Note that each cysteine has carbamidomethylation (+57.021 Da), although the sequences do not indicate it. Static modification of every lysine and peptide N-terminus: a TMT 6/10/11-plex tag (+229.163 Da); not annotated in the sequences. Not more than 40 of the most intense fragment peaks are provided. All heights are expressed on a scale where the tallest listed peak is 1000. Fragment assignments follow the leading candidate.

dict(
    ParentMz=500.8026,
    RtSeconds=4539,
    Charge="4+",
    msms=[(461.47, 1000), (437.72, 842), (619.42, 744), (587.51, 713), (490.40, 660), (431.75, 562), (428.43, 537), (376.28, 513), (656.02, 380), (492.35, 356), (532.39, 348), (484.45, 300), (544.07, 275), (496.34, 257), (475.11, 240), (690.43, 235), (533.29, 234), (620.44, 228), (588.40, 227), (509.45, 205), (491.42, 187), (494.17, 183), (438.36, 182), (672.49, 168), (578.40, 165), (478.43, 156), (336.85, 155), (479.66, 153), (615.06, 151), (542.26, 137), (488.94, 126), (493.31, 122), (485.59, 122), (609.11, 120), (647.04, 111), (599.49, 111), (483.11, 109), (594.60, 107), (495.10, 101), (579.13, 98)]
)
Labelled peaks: y1 376.28; y3 532.39; y4 619.42; y5 690.43; b5++ 478.43; b6++ 544.07; b8++ 656.02; b8+++ 437.72; b9+++ 461.47; b10+++ 490.40; b7++ or b1 587.51; y4 isotope 620.44
Sequences that fit:
1. KSPLAMSHASGVK 0.98
Chemical formula: C80[13C]12H157N20[15N]3O23S
Precursor error: -2.2 ppm
Bond coverage: 6 of 12
Source protein: Lysine-rich nucleolar protein 1 (KNOP1, Q1ED39)
Protein positions: 118-130
Neutral mass: 1999.181 Da

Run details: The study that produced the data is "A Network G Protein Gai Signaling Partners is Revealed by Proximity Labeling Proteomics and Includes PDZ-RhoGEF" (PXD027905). The sample under study is from Homo sapiens. Protease used: trypsin. Mass spectrometer Orbitrap Fusion, fragmentation CID. Fragment masses are of low resolution, good to about 0.5 m/z.